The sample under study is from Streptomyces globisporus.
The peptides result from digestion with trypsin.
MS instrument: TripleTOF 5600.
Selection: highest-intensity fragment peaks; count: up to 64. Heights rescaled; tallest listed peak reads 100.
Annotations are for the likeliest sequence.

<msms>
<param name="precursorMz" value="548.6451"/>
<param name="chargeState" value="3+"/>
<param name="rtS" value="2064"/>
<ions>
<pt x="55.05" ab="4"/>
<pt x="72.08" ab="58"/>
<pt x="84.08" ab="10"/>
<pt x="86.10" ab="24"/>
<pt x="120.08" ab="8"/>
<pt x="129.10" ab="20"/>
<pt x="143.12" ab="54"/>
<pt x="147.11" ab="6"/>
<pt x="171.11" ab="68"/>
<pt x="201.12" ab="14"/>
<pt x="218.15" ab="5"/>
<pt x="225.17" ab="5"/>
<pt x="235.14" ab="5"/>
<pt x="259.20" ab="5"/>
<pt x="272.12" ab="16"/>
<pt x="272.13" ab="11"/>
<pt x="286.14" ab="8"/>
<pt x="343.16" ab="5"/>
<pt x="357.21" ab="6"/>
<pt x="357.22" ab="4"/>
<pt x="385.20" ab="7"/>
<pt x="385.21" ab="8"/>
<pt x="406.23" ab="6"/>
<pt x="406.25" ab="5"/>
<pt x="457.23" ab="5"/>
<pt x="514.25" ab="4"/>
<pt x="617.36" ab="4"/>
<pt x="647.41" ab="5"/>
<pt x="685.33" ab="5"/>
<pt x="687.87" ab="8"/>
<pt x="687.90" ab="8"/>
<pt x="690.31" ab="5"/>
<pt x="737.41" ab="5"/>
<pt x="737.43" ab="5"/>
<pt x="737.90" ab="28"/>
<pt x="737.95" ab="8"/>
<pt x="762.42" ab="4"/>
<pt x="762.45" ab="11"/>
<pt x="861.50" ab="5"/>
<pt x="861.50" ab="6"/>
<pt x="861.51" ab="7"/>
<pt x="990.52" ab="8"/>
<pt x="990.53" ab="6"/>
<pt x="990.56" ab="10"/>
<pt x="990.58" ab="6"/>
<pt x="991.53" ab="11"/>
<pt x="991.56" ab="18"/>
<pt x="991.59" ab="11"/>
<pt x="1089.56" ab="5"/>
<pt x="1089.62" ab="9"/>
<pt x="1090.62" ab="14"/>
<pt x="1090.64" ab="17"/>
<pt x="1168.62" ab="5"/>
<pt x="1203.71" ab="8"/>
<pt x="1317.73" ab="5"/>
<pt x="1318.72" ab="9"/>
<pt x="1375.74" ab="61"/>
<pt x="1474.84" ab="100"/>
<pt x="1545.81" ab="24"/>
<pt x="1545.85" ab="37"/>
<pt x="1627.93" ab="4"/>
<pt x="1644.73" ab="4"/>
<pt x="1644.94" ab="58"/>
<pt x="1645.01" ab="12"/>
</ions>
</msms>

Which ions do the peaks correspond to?
147.11 [y1 +K], 218.15 [y2 +A], 406.23 [y4 +ST], 647.41 [y6 +KI], 762.45 [y7 +D], 861.50 [y8 +V], 990.56 [y9 +E], 1089.62 [y10 +V], 1317.73 [y12 +DI], 687.87 [y13++ +G], 737.41 [y14++ +V], 171.11 [b2 +VA], 129.10 [y1-H2O], 201.12 [y2-NH3], 143.12 [a2], 286.14 [int(GDI)], 72.08 [imm V], 84.08 [imm K-NH3], 86.10 [imm L/I]

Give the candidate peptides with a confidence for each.
VAVGDIVEVDKISTAK
How sure: 99%
Other contenders: nothing close

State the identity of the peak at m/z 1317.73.
m/z: 1317.73 | Ion: y12 | Description: the last 12 residues (DIVEVDKISTAK), charge 1+

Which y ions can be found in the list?
y1, y2, y4, y6, y7, y8, y9, y10, y12, y13 and y14.

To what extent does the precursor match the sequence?
m/z (calc) = 548.6453; error = -0.4 ppm.

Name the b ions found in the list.
b2.